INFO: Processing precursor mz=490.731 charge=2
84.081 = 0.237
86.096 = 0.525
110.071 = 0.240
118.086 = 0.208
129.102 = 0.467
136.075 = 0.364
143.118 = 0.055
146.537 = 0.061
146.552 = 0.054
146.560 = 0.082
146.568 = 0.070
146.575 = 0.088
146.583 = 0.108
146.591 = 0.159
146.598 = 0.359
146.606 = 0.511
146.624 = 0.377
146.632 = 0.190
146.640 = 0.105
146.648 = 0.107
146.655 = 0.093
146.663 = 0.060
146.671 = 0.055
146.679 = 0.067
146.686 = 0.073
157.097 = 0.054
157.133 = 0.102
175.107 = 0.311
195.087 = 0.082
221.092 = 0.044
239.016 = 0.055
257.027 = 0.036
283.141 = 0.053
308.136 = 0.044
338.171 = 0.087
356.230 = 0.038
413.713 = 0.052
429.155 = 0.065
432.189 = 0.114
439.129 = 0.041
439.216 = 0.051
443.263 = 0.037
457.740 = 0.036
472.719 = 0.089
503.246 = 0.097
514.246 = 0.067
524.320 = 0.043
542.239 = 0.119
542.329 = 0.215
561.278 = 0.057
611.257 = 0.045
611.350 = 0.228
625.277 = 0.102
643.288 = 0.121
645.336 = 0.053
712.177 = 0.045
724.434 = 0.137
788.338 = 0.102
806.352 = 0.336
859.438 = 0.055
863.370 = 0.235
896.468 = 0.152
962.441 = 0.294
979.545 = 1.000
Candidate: SM(ox)HGLTYGV, 99%
Chemical formula: C42H65N11O14S
Calculated monoisotopic mass: 979.4433 Da
Bonds covered: 5 of 8
Protein: Disco-interacting protein 2 homolog C (DIP2C, Q9Y2E4)
Neutral mass: 979.447 Da
Peak annotations: imm(L/I) at 86.096 | imm(Y) at 136.075 | b7 at 806.352 | y2 at 175.107 | imm(H) at 110.071 | b8 at 863.370 | y1 at 118.086 | b6 at 643.288 | b5 at 542.239 | b8²⁺ at 432.189 | b7-H2O at 788.338 | b6-H2O at 625.277 | y3 at 338.171 | a5 at 514.246 | b4 at 429.155 | y2-H2O at 157.097 | y4 at 439.216 | b3-CH4SO at 308.136

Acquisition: Origin (species): Homo sapiens. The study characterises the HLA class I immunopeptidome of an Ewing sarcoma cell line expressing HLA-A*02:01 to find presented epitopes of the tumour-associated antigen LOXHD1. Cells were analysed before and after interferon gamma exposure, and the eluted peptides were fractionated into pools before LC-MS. The sample: run type: fraction series; strain: SK-N-MC expressing HLA-A*02:01; material: cells; health: Ewing sarcoma; treatment: untreated; extract: HLA class I peptides (bb7.2 immunoprecipitation); fraction: 8. Enzyme: none (no digestion step). The data come from Orbitrap Fusion.